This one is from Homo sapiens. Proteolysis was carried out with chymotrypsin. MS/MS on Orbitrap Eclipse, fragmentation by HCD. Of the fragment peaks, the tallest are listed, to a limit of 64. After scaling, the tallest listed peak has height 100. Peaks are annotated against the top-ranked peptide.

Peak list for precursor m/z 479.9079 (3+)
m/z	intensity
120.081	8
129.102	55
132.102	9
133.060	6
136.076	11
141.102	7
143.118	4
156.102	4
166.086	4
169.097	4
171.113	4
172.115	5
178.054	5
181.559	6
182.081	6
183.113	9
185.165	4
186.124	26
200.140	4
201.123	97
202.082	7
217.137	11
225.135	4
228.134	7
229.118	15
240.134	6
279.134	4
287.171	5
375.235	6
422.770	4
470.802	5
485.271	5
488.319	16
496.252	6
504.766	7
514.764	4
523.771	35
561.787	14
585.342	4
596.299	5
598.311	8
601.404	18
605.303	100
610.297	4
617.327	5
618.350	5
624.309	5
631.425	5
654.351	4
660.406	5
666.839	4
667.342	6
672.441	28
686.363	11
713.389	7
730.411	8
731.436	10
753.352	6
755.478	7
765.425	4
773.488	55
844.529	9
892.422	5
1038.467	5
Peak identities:
| m/z | ion |
|---|---|
| 182.081 | y(1)+ |
| 496.252 | y(4)+ |
| 624.309 | y(5)+ |
| 753.352 | y(6)+ |
| 504.766 | y(8)++ |
| 561.787 | y(9)++ |
| 605.303 | y(10)++ |
| 229.118 | b(2)+ |
| 892.422 | y(7)-NH3+ |
| 596.299 | y(10)-H2O++ |
| 201.123 | a(2)+ |
| 136.076 | immonium Y |
Putative peptide: DLSNVREQASRY
Posterior probability: 99%
Next best: none close
Mods: none
Theoretical neutral mass: 1436.7008 Da
Mass error: +0.7 ppm
Cleavages seen: 7 of 11
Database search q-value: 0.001
Organism: Homo sapiens
Probably co-isolated: GKTAIISRL, 2+, precursor 479.81. Ions: y(1)+ 132.102, b(2)+ 186.124, b(3)+ 287.171, y(3)+ 375.235, y(4)+ 488.319, y(5)+ 601.404, y(6)+ 672.441, y(7)+ 773.488